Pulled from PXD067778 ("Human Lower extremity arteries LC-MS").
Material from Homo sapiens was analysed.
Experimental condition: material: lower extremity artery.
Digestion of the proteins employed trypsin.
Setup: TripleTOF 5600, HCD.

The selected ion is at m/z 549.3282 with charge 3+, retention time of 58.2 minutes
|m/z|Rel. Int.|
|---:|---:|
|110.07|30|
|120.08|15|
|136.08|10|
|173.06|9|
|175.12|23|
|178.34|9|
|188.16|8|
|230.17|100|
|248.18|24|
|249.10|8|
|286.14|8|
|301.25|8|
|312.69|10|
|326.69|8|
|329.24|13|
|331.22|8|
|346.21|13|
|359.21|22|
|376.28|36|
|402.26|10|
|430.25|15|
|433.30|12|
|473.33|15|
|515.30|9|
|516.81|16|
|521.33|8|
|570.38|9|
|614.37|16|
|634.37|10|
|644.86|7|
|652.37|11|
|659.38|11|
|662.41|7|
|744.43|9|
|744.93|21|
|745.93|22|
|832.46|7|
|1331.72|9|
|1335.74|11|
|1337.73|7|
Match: (tmt)-VLGDVIEVHGK(tmt) and a sodium ion in place of a proton (+21.982 Da), position not fixed by the fragments
How sure: toss-up
Measured neutral mass: 1644.963 Da
Explained peaks: [(110.07, "immonium H"), (230.17, "intact tag"), (286.14, "internal LGD"), (301.25, "a1"), (329.24, "b1"), (376.28, "y1"), (433.30, "y2"), (516.81, "y7^2"), (614.37, "b4"), (659.38, "y10^2")]